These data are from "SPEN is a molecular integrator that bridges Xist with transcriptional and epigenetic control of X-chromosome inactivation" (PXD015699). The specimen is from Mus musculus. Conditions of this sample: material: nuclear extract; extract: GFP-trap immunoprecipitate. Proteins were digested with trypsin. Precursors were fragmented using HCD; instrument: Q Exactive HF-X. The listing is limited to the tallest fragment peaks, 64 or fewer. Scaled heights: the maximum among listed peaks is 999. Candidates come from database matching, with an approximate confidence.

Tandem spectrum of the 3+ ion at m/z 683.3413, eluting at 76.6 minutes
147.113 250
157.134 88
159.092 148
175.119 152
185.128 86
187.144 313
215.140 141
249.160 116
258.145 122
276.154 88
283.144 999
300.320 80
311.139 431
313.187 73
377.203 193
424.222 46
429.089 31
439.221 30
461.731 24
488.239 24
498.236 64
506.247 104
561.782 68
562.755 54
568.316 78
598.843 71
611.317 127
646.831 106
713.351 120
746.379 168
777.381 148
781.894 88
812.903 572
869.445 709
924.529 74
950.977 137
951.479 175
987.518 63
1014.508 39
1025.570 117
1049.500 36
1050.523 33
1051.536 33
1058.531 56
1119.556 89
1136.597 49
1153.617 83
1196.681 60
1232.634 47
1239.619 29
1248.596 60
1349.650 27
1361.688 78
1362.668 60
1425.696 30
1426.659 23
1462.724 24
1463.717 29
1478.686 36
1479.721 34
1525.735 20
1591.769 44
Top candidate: FYIAQWFRDTTLETEK, probability 0.99
Modified residues: none; Calculated monoisotopic mass: 2047.0051 Da; Matched intensity: 69%; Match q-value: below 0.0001; Source protein: Nipped-B-like protein (Nipbl, Q6KCD5)
What each peak is:
147.11 y1+
276.15 y2+
377.20 y3+
506.25 y4+
1239.62 y10+
1425.70 y11+
713.35 y11++
777.38 y12++
812.90 y13++
869.45 y14++
950.98 y15++
311.14 b2+
424.22 b3+
258.15 y2-H2O+
488.24 y4-H2O+
611.32 y10-H2O++
1525.74 b12-NH3+
283.14 a2+
157.13 int(IA-CO)
185.13 int(IA)
187.14 int(TL-CO)
215.14 int(TL)
313.19 int(IAQ)
159.09 W immonium
951.48 y15++ 13C